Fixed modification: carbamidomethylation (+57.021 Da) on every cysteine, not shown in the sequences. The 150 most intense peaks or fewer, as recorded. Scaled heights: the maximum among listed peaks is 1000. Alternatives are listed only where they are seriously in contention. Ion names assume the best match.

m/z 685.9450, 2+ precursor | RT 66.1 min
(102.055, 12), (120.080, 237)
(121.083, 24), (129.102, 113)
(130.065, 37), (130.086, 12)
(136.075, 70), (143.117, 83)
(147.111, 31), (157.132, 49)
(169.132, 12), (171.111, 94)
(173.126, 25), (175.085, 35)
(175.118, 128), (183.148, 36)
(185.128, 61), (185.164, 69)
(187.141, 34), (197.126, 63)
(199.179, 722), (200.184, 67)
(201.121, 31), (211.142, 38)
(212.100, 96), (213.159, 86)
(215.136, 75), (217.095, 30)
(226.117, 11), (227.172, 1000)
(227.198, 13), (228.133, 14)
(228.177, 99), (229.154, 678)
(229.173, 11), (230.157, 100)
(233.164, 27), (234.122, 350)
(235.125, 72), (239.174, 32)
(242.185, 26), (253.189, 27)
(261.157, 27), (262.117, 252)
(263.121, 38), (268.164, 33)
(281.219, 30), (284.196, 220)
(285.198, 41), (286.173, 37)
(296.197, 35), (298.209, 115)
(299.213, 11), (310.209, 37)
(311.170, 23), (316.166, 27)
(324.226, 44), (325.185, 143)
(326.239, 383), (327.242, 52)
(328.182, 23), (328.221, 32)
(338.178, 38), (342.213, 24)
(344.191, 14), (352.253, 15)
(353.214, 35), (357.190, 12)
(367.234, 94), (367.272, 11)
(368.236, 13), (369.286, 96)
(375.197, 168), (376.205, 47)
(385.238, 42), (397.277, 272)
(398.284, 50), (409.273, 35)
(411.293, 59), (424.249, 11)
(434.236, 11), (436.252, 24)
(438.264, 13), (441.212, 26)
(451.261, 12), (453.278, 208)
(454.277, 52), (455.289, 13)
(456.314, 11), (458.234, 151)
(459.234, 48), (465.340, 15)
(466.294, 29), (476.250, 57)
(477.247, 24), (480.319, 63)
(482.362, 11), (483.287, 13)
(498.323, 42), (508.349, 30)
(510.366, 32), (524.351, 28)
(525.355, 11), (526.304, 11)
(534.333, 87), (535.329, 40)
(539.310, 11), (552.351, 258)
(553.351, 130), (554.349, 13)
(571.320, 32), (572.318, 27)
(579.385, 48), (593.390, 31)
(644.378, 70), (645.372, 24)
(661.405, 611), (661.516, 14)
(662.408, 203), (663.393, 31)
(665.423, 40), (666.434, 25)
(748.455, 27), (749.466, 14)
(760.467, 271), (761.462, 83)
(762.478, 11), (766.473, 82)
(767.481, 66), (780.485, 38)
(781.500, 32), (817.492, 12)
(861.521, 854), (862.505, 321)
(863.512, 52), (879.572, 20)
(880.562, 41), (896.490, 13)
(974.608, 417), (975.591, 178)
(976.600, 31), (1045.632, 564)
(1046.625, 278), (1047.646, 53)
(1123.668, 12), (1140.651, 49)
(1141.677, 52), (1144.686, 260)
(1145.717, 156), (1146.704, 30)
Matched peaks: y1 +R (175.118); y2 +Y (338.178); y3 +L (451.261); y5 +PL (661.405); y6 +V (760.467); y7 +T (861.521); y8 +I (974.608); y9 +A (1045.632); y10 +V (1144.686); b2 +LL (227.172); b3 +V (326.239); b4 +A (397.277); b5 +I (510.366); y3-NH3 (434.236); y5-NH3 (644.378); b6-H2O (593.390); a2 (199.179); a4 (369.286); internal VA-CO (143.117); internal AI-CO (157.132); internal VP-CO (169.132); internal VA (171.111); internal TV-CO (173.126); internal PL-CO (183.148); internal AI (185.128); internal LV-CO (185.164); internal IT-CO (187.141); internal VP (197.126); internal TV (201.121); internal PL (211.142); internal LV (213.159); internal IT (215.136); internal AIT-H2O (268.164); internal LVA (284.196); internal AIT (286.173); internal VPL (310.209); internal PLL (324.226); immonium Y (136.075); a2 isotope (200.184); b2 isotope (228.177); internal LVA isotope (285.198); b3 isotope (327.242); b4 isotope (398.284); y5 isotope (662.408)
Top hit: LLVAITVPLLYR
Est. probability: 50%
Alternatives: LLVAITVPILYR (50%)
The I/L forms fit the peaks equally well.
Precursor neutral mass: 1369.875 Da

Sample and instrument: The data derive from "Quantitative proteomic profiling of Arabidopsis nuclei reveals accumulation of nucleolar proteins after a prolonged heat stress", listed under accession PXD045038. Sample source (organism): Arabidopsis thaliana. The sample: strain: Col-0; material: seedling nuclei; time: 15-day-old seedlings; medium: MS medium with 1% sucrose; extract: nuclear protein extract. Protease for the digest: trypsin. The instrument used was Q Exactive Plus.